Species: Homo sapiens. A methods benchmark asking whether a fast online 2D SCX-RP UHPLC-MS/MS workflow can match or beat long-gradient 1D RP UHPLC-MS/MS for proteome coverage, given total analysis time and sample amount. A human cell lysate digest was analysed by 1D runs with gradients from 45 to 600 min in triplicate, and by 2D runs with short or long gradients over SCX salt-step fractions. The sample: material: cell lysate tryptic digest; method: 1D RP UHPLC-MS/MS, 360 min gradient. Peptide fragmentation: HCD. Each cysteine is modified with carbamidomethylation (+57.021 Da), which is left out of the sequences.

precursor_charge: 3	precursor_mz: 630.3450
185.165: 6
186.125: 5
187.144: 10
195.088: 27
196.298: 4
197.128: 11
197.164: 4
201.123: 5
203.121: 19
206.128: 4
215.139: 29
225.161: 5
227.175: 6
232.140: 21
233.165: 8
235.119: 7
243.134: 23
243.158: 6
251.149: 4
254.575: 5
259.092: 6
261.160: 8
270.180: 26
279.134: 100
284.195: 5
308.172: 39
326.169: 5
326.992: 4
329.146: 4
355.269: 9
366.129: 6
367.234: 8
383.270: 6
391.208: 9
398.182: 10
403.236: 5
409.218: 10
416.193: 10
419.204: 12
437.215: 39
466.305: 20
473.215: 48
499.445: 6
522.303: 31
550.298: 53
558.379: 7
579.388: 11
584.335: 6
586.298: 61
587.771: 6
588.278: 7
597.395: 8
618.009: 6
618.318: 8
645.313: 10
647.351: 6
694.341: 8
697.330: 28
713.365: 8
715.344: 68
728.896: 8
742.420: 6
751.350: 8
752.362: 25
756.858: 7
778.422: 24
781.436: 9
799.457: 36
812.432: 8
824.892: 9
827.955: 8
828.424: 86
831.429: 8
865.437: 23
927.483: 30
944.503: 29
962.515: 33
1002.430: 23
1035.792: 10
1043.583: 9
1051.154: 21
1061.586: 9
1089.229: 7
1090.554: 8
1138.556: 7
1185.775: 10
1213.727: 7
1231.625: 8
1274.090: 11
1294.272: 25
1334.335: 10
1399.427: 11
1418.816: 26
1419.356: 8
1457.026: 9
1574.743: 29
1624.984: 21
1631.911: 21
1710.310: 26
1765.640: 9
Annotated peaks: 279.134 y2 +PY, 416.193 y3 +H, 473.215 y4 +G, 586.298 y5 +L, 715.344 y6 +E, 828.424 y7 +L, 927.483 y8 +V, 1090.554 y9 +Y, 270.180 b3 +VGI, 383.270 b4 +L, 597.395 b6 +TL, 799.457 b8 +SD, 962.515 b9 +Y, 1061.586 b10 +V, 398.182 y3-H2O, 697.330 y6-H2O, 694.341 y12-H2O^2+, 466.305 b5-H2O, 579.388 b6-H2O, 781.436 b8-H2O, 944.503 b9-H2O, 1043.583 b10-H2O, 355.269 a4, 284.195 int(GIL), 308.172 int(LGH), 366.129 int(SDY), 437.215 int(ELGH)
Proposed peptides:
  VGILTLSDYVLELGHPY [99%]
Modified residues: none; Molecular formula: C89H137N19O26; Monoisotopic mass: 1887.9982 Da; Error: +7.9 ppm; Measured neutral mass: 1888.013 Da